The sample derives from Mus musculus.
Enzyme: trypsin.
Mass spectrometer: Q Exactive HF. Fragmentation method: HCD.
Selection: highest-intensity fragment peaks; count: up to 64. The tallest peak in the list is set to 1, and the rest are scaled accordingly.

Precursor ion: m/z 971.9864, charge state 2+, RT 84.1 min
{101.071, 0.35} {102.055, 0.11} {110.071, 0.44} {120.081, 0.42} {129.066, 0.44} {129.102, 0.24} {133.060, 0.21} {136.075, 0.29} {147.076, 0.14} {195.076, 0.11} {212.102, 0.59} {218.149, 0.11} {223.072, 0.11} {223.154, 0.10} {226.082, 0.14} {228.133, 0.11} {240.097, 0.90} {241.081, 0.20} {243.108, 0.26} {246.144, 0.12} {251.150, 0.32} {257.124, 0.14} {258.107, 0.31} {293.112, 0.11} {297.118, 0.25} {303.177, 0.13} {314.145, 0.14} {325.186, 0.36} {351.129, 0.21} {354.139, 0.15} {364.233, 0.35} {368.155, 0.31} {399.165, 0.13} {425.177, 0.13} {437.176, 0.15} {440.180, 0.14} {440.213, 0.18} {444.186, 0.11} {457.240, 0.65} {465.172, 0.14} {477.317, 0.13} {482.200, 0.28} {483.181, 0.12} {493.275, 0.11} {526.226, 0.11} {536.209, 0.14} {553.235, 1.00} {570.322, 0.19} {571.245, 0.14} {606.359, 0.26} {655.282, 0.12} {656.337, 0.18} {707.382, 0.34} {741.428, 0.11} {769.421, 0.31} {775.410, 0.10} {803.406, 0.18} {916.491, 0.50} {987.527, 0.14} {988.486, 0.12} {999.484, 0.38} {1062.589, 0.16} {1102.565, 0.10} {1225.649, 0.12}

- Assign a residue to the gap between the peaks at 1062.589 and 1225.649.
  Delta = 163.060; match: tyrosine (Y) (residue mass 163.063).

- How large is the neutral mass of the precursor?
  1941.958 Da = 2 × (m/z − 1.00728).

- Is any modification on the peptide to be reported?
  None.

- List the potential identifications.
  EQQNAFYEILHLPNLN - 0.99

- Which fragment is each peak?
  [(101.071, "immonium Q"), (102.055, "a1"), (110.071, "immonium H"), (120.081, "immonium F"), (133.060, "y1"), (136.075, "immonium Y"), (212.102, "PN internal"), (223.154, "LH-CO internal"), (228.133, "y2-H2O"), (240.097, "b2-H2O"), (241.081, "b2-NH3"), (243.108, "QN internal"), (246.144, "y2"), (251.150, "LH internal"), (257.124, "QQ internal"), (258.107, "b2"), (293.112, "YE internal"), (314.145, "QNA internal"), (325.186, "LPN internal"), (364.233, "ILH internal"), (368.155, "b3-H2O"), (440.180, "FYE internal"), (440.213, "y4-NH3"), (457.240, "y4"), (477.317, "ILHL internal"), (482.200, "b4-H2O"), (483.181, "b4-NH3"), (493.275, "EILH internal"), (553.235, "b5-H2O"), (570.322, "y5"), (571.245, "b5"), (707.382, "y6"), (1062.589, "y9"), (1225.649, "y10")]